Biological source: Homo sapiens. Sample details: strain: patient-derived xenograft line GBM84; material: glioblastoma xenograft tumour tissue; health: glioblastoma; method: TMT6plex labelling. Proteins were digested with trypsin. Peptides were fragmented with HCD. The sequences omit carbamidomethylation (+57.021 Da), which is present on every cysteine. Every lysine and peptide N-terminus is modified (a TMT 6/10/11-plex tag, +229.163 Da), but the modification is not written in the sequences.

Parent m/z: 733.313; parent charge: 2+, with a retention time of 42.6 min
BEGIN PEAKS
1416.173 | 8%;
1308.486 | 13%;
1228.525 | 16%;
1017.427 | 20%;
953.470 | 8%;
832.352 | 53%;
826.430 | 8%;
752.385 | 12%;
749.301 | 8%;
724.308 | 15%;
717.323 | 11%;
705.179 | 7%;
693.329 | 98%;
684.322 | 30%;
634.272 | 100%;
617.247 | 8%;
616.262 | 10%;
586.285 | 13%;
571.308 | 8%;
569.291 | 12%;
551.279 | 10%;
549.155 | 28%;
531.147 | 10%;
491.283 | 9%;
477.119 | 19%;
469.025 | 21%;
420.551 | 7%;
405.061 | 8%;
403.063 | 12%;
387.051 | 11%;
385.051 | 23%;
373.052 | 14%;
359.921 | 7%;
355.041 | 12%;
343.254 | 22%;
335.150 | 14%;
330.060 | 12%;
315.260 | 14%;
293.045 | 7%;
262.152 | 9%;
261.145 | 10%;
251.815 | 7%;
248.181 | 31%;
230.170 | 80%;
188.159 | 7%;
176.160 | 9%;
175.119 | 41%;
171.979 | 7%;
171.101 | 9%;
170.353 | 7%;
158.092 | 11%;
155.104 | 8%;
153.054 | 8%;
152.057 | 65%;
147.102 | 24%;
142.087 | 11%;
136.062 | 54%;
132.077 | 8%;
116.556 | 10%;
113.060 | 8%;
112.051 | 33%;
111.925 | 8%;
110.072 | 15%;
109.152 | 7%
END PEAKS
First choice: LY[+79.9663]MDGQNCR (prob. 99%)
Share of listed intensity explained: 36% | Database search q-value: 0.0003 | Species: Homo sapiens | Stretches of unproven order: G5-Q6
Interpreted peaks: 158.092 -> y1-NH3, 175.119 -> y1, 230.170 -> tag ion, 315.260 -> a1, 335.150 -> y2, 343.254 -> b1, 586.285 -> b2, 617.247 -> y5-NH3, 634.272 -> y5, 684.322 -> parent-H3PO4++, 717.323 -> b3, 724.308 -> parent-H2O++, 749.301 -> y6, 832.352 -> b4, 1017.427 -> b6